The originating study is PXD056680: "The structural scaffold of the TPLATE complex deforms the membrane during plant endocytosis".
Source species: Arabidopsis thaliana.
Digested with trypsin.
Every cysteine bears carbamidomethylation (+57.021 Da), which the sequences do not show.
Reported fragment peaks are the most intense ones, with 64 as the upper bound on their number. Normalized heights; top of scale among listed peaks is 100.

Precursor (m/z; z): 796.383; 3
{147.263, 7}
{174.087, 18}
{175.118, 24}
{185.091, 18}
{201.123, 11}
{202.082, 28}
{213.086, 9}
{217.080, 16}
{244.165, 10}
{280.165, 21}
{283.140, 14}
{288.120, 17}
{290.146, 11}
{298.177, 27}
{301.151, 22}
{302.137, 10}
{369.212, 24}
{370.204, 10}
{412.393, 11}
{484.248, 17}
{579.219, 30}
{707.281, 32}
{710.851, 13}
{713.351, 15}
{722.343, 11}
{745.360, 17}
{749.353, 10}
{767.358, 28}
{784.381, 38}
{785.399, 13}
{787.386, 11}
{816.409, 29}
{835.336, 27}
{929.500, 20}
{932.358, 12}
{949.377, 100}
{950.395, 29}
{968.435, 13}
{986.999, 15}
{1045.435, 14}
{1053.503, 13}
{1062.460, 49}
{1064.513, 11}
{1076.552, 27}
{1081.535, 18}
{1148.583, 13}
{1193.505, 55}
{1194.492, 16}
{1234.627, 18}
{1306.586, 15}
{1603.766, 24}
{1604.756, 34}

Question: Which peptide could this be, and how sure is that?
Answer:
  NSVDPSLAPSLLMLNQQCEDR, almost certain, 99%

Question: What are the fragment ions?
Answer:
174.09 → a2
175.12 → y1
185.09 → int(PS)
201.12 → int(SL)
202.08 → b2
213.09 → int(DP)
280.17 → int(PSL-H2O)
283.14 → b3-H2O
290.15 → y2
298.18 → int(PSL)
301.15 → b3
302.14 → int(SVD)
369.21 → int(PSLA)
484.25 → int(LNQQ)
579.22 → y4
707.28 → y5
713.35 → b7
767.36 → b8-NH3
784.38 → b8
835.34 → y6
932.36 → y7-NH3
949.38 → y7
1045.44 → y8-NH3
1062.46 → y8
1064.51 → b11-NH3
1081.54 → b11
1193.51 → y9
1306.59 → y10
1603.77 → y13
1604.76 → y13+i